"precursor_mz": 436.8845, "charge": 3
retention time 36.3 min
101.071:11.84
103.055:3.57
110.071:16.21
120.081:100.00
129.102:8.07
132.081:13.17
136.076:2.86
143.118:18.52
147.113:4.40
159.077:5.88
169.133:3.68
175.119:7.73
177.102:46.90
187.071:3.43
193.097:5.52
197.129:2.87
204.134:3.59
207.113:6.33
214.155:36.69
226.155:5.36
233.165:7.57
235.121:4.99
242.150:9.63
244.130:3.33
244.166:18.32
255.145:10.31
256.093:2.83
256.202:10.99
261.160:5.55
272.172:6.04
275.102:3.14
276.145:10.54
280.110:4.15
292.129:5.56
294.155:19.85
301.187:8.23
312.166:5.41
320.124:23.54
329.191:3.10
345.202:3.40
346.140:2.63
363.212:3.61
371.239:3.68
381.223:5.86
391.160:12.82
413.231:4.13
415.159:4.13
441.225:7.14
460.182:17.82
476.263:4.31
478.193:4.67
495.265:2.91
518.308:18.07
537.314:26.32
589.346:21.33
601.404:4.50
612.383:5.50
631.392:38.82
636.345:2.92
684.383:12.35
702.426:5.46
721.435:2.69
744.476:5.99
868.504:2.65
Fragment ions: immonium F (120.081), a1 (177.102), y5 (537.314), b2 (320.124), internal GVH (294.155), y2 (244.166), b4-H2O (460.182), immonium H (110.071), b3 (391.160), y6 (684.383), y1-H2O (129.102), internal FGVH (441.225), internal AS (159.077), y3 (381.223), a2 (292.129), y2-H2O (226.155), internal HP (235.121), b4 (478.193), y1 (147.113), y3-H2O (363.212), internal DA (187.071), y9++ (495.265)
Interpretation: (+57.02)-FDASFFGVHPK - low; or FD(+57.02)ASFFGVHPK - very low
The peaks do not settle the modification site.
Neutral mass: 1307.632 Da

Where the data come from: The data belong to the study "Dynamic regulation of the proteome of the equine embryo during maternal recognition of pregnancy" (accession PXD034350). The sample was sourced from Equus caballus. Conditions of this sample: material: embryo (conceptus). Digest: trypsin. Spectra were acquired by HCD fragmentation; the instrument was Q Exactive HF.